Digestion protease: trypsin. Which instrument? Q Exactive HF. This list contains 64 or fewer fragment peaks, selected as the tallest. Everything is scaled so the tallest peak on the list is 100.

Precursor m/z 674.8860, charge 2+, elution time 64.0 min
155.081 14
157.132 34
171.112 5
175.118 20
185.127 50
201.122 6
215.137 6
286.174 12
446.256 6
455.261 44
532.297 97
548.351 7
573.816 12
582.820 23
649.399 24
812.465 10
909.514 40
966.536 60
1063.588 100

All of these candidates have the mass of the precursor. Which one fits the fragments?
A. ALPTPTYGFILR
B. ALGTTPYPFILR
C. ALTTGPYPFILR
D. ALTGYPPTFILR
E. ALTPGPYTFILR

ALTPGPYTFILR, option E.

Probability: 0.99
Fragment annotation: 155.08 is internal-PG, 157.13 is a2, 175.12 is y1, 185.13 is b2, 215.14 is internal-LT, 286.17 is b3, 446.26 is y7-H2O++, 455.26 is y7++, 532.30 is y9++, 548.35 is y4, 573.82 is y10-H2O++, 582.82 is y10++, 649.40 is y5, 812.47 is y6, 909.51 is y7, 966.54 is y8, 1063.59 is y9